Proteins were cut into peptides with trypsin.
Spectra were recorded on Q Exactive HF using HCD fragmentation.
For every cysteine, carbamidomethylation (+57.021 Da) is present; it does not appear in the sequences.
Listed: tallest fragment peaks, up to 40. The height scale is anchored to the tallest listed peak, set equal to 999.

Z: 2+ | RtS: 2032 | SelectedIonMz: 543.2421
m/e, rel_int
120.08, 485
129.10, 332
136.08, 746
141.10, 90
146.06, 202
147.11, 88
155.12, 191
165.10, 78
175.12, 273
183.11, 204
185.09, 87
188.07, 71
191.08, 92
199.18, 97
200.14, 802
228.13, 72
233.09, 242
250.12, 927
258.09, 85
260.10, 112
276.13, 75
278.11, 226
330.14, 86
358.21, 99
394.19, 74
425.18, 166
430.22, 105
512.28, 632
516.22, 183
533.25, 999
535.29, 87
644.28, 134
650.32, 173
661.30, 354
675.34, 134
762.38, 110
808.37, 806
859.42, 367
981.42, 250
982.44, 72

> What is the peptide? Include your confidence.
  NYFQPCTR | very high, 99%

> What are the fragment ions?
120.08 immonium F | 136.08 immonium Y | 175.12 y1 | 250.12 a2 | 258.09 int PC | 260.10 b2-H2O | 276.13 int FQ | 278.11 b2 | 425.18 b3 | 516.22 y4-NH3 | 533.25 y4 | 644.28 y5-NH3 | 661.30 y5 | 808.37 y6
Probably mixed in: NLPSYPGPNK, 2+, precursor 543.78. Ions: 147.11 y1 | 228.13 b2 | 358.21 y3 | 512.28 y5 | 675.34 y6 | 762.38 y7 | 859.42 y8